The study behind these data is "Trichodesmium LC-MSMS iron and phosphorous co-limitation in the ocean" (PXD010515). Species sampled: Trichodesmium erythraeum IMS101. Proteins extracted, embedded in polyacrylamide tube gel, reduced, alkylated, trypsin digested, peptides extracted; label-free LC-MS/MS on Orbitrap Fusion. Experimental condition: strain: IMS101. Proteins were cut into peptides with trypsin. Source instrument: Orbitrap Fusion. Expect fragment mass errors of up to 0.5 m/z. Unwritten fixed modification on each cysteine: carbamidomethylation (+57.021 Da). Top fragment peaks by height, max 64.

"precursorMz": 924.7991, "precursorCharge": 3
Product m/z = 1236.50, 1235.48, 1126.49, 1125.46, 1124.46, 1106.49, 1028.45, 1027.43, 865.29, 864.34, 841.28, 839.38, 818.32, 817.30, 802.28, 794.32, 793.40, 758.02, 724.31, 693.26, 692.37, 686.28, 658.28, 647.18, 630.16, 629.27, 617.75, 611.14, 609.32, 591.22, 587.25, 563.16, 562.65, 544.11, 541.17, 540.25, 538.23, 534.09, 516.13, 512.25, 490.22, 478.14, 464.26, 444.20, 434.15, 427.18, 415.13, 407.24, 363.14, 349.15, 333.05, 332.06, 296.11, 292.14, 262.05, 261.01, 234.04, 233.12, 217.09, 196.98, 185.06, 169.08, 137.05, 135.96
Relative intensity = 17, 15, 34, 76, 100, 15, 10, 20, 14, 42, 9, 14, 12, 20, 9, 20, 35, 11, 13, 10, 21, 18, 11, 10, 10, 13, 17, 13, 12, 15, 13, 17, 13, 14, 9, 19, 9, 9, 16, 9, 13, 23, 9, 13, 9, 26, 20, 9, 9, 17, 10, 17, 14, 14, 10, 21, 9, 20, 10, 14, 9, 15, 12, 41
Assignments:
- y3 +TTK, 349.15
- y4 +E, 478.14
- y5 +I, 591.22
- y5^2, 296.11
- y6 +T, 692.37
- y7 +T, 793.40
- y8 +A, 864.34
- y9 +Y, 1027.43
- y10 +P, 1124.46
- b6, 587.25
- b7 +V, 686.28
- b8 +M, 817.30
- y3-NH3, 332.06
- y10-H2O, 1106.49
- y11-NH3, 1235.48
- a7, 658.28
- imm. Y, 135.96
- y6+i, 693.26
- y7+i, 794.32
- b8+i, 818.32
- y9+i, 1028.45
- y10+i, 1125.46
Proposed sequence: GGFEPVVMLLADAGYQPYATTIETTK (prob. 99%)
Modifications: none | Bonds covered: 11 of 25 | Protein match: Putative secreted protein (Tery_0706, Q118D4) | Residues: 206-231 | Taxon: Trichodesmium erythraeum | Neutral mass: 2771.375 Da | Order taken from the database: G1-V6, L9-Q16, T24-K26